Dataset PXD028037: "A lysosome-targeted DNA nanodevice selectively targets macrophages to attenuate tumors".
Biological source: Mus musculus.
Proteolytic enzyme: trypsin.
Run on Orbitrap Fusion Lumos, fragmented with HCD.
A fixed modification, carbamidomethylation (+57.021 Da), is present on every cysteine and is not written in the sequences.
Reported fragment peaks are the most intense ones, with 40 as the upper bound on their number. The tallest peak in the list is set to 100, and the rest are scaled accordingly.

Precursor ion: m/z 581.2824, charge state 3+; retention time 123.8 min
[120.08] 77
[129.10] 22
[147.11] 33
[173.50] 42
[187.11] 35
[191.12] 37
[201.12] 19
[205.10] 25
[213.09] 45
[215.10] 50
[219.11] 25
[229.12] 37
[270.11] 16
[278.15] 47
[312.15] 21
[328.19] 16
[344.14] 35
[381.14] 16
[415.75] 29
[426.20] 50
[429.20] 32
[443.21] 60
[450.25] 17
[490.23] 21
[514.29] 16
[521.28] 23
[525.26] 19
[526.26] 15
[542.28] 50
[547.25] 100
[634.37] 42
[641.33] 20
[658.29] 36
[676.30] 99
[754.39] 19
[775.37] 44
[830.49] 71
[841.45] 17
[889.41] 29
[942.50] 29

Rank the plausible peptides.
VDIDVPDVNVEGPDMK
Estimated probability: 99%

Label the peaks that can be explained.
y1-H2O = 129.10, y1 = 147.11, a2 = 187.11, internal DI-CO = 201.12, internal PD = 213.09, b2 = 215.10, internal DI = 229.12, internal GPD = 270.11, y2 = 278.15, internal DVP = 312.15, b3 = 328.19, internal DID = 344.14, internal PDVN = 426.20, b4 = 443.21, y4 = 490.23, a5 = 514.29, b5 = 542.28, y5 = 547.25, y6-H2O = 658.29, y6 = 676.30, y7 = 775.37, y8 = 889.41

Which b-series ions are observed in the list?
b2, b3, b4 and b5.

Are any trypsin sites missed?
Missed sites: 0.

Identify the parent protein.
AHNAK nucleoprotein (Ahnak, E9Q616), residues 4594 to 4609.

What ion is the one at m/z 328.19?
m/z 328.19 is due to b3, that is, the first 3 residues (VDI), charge 1+.